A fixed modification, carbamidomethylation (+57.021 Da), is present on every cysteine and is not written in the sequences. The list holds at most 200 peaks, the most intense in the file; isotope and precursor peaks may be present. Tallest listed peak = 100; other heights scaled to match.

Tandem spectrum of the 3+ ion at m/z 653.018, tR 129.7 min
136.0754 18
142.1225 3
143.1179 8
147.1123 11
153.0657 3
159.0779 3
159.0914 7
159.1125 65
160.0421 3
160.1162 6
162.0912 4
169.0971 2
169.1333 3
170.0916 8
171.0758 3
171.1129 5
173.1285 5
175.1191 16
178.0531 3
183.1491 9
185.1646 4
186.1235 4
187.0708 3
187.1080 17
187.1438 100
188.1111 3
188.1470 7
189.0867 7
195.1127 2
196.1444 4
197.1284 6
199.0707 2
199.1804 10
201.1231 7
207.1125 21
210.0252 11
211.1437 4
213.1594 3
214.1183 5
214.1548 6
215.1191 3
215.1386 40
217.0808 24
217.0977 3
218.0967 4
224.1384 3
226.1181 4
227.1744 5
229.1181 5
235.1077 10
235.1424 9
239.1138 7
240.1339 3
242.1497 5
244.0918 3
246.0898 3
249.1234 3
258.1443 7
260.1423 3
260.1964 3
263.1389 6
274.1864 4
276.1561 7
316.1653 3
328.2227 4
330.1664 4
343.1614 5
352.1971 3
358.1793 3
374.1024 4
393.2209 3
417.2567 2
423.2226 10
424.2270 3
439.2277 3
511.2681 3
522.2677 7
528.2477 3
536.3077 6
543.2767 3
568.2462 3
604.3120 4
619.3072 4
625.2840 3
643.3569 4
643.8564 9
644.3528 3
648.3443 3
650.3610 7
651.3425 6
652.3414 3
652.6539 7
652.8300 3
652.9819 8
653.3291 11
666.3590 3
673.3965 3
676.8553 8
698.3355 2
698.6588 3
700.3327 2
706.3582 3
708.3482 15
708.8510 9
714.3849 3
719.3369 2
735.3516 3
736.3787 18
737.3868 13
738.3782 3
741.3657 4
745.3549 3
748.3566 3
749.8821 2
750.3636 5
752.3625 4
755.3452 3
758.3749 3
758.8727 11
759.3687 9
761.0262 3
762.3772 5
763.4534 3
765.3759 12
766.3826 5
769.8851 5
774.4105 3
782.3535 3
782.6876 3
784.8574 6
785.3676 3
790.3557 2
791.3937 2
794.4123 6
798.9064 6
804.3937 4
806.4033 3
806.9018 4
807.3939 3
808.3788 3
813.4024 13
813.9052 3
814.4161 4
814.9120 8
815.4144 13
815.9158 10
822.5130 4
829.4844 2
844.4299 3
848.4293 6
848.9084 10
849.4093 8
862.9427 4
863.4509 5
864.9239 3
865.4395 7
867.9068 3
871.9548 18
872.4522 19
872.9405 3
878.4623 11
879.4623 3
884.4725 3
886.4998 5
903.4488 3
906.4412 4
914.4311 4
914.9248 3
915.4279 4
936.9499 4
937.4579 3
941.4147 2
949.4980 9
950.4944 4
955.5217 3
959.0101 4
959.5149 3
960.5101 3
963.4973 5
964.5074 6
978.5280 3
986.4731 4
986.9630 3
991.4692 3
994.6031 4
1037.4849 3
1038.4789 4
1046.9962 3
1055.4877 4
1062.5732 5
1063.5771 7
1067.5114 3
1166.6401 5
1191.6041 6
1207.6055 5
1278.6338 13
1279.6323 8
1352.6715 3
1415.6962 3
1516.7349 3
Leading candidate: TLIITHSNQALNDLFEK
Assignment confidence: 0.99
Modified residues: none
Calculated mass: 1956.0316 Da
Share of listed intensity explained: 33%
Cleavages seen: 13 of 16
Order not shown by the fragments: T1-L2, N8-Q9, N12-D13
Ion assignments: 147.1123 = y1+ +K; 276.1561 = y2+ +E; 423.2226 = y3+ +F; 536.3077 = y4+ +L; 765.3759 = y6+ +ND; 878.4623 = y7+ +L; 949.4980 = y8+ +A; 1191.6041 = y10+ +NQ; 1278.6338 = y11+ +S; 1415.6962 = y12+ +H; 708.3482 = y12++; 1516.7349 = y13+ +T; 758.8727 = y13++; 815.4144 = y14++ +I; 871.9548 = y15++ +I; 215.1386 = b2+ +TL; 328.2227 = b3+ +I; 258.1443 = y2-H2O+; 260.1423 = y4-NH3++; 748.3566 = y6-NH3+; 750.3636 = y13-NH3++; 806.4033 = y14-H2O++; 806.9018 = y14-NH3++; 862.9427 = y15-H2O++; 197.1284 = b2-H2O+; 187.1438 = a2+; 343.1614 = int. LND; 352.1971 = int. ITH; 439.2277 = int. ITHS; 188.1470 = a2+ 13C; 424.2270 = y3+ 13C; 708.8510 = y12++ 13C; 759.3687 = y13++ 13C; 766.3826 = y6+ 13C; 815.9158 = y14++ 13C; 863.4509 = y15-H2O++ 13C; 872.4522 = y15++ 13C; 879.4623 = y7+ 13C; 950.4944 = y8+ 13C; 1279.6323 = y11+ 13C

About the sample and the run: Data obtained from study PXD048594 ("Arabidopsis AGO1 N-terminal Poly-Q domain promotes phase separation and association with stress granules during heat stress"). The sample derives from Arabidopsis thaliana. Conditions of this sample: material: seedlings, GFP immunoprecipitate. Peptides were generated by digestion with trypsin. Note that the instrument was Q Exactive Plus.